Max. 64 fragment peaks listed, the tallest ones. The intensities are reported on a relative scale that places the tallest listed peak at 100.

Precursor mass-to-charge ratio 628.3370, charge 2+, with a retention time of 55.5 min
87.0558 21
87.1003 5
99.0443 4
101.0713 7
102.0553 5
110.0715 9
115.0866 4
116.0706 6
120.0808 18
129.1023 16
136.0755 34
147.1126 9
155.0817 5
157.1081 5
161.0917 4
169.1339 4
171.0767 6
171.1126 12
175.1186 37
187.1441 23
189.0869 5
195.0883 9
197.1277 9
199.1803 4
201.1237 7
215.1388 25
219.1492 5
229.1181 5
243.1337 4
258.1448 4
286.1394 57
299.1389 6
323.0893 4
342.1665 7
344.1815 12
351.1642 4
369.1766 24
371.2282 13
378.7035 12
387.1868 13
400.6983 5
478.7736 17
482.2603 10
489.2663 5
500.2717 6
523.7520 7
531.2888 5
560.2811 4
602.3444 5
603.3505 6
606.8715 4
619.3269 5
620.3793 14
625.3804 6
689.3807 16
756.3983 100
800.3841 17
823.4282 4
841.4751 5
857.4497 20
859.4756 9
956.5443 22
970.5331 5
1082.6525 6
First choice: IGDLTPQNLER
Match confidence: near certain
Modified residues: none
Formula: C53H90N16O19
Mass error: +2.1 ppm
Intensity explained: 42%
Bond coverage: 6 of 10
Organism: Homo sapiens
Neutral mass: 1254.659 Da
Residues the ladder does not order: I1-G2, P6-Q7, N8-E10
Assignments:
mz,ion
175.1186,y1
531.2888,y4
756.3983,y6
378.7035,y6++
857.4497,y7
970.5331,y8
171.1126,b2
286.1394,b3
500.2717,b5
157.1081,y1-H2O
482.2603,b5-H2O
258.1448,a3
619.3269,p-H2O++
387.1868,internal-GDLT
87.0558,imm. N
101.0713,imm. Q
102.0553,imm. E

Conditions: Sample: Homo sapiens. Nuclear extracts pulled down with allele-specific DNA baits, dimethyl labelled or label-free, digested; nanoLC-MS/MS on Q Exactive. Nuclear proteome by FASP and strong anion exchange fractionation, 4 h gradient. Recorded for this sample: strain: SNU175. Digestion of the proteins employed trypsin. Dissociation method: HCD.